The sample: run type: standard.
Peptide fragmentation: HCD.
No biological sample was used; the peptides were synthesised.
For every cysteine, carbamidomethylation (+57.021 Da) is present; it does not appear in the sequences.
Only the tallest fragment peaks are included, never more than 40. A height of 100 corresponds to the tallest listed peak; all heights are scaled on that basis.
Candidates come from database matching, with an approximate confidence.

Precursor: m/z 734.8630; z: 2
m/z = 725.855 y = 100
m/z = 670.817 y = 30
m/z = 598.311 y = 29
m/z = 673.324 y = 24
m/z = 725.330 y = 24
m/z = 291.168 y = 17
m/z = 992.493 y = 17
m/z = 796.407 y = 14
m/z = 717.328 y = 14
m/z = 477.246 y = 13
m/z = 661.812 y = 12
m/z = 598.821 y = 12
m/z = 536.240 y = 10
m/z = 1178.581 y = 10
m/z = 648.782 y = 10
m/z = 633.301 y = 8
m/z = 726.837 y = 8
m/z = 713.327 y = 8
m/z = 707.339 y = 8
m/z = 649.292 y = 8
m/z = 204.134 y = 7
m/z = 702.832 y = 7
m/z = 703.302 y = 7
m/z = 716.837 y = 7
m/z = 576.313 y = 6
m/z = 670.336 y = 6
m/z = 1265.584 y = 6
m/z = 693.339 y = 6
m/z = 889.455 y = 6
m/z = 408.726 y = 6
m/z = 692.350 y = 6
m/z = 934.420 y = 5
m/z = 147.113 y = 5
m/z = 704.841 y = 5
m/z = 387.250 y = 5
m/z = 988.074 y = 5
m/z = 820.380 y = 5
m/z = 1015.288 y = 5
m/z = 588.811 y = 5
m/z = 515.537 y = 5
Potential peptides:
1. SADRKDGYVWSGK, secure
Molecular formula: C64H97N19O21; Calculated mass: 1467.7106 Da; Cleavages seen: 7 of 12; Measured neutral mass: 1467.711 Da; Stretches of unproven order: S1-D3, R4-D6, G7-Y8
Labelled peaks: 147.11 -> y1, 204.13 -> y2, 291.17 -> y3, 477.25 -> y4, 576.31 -> y5, 796.41 -> y7, 598.31 -> y10^2+, 673.32 -> b6, 992.49 -> b9, 1178.58 -> b10, 1265.58 -> b11, 633.30 -> b11^2+, 661.81 -> b12^2+, 713.33 -> b7-NH3, 725.86 -> prec-H2O^2+